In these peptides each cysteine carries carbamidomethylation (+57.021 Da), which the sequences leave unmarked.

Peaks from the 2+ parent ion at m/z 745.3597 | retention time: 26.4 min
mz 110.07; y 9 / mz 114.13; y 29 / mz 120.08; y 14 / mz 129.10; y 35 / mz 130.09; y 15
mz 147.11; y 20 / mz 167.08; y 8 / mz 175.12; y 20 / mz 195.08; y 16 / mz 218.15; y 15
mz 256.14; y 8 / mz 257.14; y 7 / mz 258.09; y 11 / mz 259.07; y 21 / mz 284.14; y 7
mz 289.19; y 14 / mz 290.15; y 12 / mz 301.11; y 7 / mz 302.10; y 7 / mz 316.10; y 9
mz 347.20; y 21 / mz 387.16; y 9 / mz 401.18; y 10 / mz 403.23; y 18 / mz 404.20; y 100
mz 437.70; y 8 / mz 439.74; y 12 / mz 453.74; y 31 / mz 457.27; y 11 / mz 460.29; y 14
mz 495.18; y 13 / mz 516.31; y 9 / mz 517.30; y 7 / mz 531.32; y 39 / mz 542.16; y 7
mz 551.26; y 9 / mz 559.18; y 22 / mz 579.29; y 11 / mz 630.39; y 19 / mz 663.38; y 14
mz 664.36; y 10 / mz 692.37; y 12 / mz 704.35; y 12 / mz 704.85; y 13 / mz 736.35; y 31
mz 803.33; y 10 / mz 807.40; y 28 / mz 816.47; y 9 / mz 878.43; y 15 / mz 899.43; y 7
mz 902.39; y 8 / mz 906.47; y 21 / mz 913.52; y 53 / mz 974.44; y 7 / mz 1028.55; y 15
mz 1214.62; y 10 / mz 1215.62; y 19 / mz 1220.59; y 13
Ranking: {"QM[+15.9949]GEDPWVAITAR": "99%"}
Monoisotopic mass: 1488.7031 Da; Matched intensity: 32%; Neutral mass: 1488.705 Da; Order not shown by the fragments: Q1-M2, G3-E4, T11-A12
Peak assignments: y8 at 913.52; y5 at 531.32; precursor-H2O 2+ at 736.35; b5-H2O at 559.18; y3 at 347.20; b2-NH3 at 259.07; y1 at 175.12; y6 at 630.39; y9 at 1028.55; y4 at 460.29; b2-H2O at 258.09; y8 2+ at 457.27; y11 at 1214.62; b3-NH3 at 316.10; y7 at 816.47; int GED at 302.10

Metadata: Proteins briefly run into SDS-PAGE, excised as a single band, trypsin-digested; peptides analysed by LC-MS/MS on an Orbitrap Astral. Digestion: trypsin. Recorded on Orbitrap Astral.